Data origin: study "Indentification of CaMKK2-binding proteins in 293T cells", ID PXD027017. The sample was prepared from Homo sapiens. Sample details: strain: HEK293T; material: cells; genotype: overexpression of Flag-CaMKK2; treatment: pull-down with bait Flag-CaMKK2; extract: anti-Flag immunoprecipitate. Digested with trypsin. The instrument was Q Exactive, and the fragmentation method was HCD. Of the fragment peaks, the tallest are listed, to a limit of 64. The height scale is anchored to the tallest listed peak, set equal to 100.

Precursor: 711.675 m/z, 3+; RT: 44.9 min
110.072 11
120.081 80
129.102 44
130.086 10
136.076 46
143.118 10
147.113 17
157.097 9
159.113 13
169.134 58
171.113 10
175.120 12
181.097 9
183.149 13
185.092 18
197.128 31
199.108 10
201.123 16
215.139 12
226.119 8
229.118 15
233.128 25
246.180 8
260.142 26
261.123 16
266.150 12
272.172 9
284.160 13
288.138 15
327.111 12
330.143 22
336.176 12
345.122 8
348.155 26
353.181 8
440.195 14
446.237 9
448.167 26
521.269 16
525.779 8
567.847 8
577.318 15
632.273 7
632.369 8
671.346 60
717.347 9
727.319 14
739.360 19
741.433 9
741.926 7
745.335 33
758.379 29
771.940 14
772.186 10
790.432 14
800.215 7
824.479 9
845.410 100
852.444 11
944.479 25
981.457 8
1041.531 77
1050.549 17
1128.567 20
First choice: C(+71.04)IC(+57.02)PSLPYSPVSSPQSSPR
Certainty: 75%
Observed mass: 2132.003 Da
Ions assigned: 136.076 -> imm Y | 157.097 -> int. PS-CO | 169.134 -> int. PV-CO | 175.120 -> y1 | 185.092 -> int. PS | 197.128 -> int. PV | 201.123 -> int. SL | 226.119 -> int. PQ | 233.128 -> int. PY-CO | 260.142 -> a2 | 261.123 -> int. PY | 266.150 -> int. SPV-H2O | 272.172 -> y2 | 284.160 -> int. SPV | 288.138 -> b2 | 327.111 -> int. C(+57.02)PS-H2O | 330.143 -> int. PYS-H2O | 336.176 -> y6^2+ | 345.122 -> int. C(+57.02)PS | 348.155 -> int. PYS | 446.237 -> y4 | 448.167 -> b3 | 521.269 -> y10^2+ | 671.346 -> y6 | 717.347 -> a6 | 727.319 -> b6-H2O | 745.335 -> b6 | 758.379 -> y7 | 845.410 -> y8 | 944.479 -> y9 | 1041.531 -> y10 | 1128.567 -> y11